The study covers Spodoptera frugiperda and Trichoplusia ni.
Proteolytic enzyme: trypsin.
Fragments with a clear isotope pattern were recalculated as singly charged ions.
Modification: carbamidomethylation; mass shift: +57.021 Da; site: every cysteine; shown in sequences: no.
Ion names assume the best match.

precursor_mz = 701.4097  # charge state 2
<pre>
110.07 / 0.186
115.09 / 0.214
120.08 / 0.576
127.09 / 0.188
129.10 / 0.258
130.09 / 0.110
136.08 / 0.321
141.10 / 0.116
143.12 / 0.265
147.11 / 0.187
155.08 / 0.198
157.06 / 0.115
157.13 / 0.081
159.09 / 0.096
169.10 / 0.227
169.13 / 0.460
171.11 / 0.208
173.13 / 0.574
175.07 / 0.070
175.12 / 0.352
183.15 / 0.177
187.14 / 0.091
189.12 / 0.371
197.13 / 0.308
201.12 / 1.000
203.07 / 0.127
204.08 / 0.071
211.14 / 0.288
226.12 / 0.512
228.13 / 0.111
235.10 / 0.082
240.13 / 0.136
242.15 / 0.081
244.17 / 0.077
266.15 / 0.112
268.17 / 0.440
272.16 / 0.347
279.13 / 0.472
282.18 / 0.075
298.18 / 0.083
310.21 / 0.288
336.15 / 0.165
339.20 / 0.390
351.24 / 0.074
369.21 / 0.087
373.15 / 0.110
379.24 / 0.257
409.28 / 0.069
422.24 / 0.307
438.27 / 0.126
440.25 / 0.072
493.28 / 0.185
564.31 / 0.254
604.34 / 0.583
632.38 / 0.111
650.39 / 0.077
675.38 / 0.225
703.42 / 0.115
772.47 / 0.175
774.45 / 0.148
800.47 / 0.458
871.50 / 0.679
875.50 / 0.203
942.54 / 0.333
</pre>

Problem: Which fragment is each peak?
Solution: y(2) +VA 189.12, b(2) +SL 201.12, b(3) +A 272.16, b(4) +P 369.21, b(5) +A 440.25, b(7) +PL 650.39, b(9) +PQ 875.50, y(2)-H2O 171.11, y(3)-H2O 242.15, b(5)-H2O 422.24, b(7)-H2O 632.38, a(2) 173.13, a(3) 244.17, int(APA) 240.13, int(PAP) 266.15, int(PVA) 268.17, int(LAP) 282.18, int(LPQ) 339.20, int(PAPL) 379.24, int(PVAAV) 438.27, int(PQPVA) 493.28, int(PQPVAA) 564.31, int(PAPLPQ) 604.34

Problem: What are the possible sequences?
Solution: SLAPAPLPQPVAAVA, 99%

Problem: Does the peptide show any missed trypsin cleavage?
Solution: No site was missed.

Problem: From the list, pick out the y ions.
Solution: y2.

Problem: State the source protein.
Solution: 40S ribosomal protein S3 (Q95V36, Spodoptera frugiperda), residues 229 to 243 (other genes whose proteins hold it: 1).

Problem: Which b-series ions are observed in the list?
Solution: b2, b3, b4, b5, b7 and b9.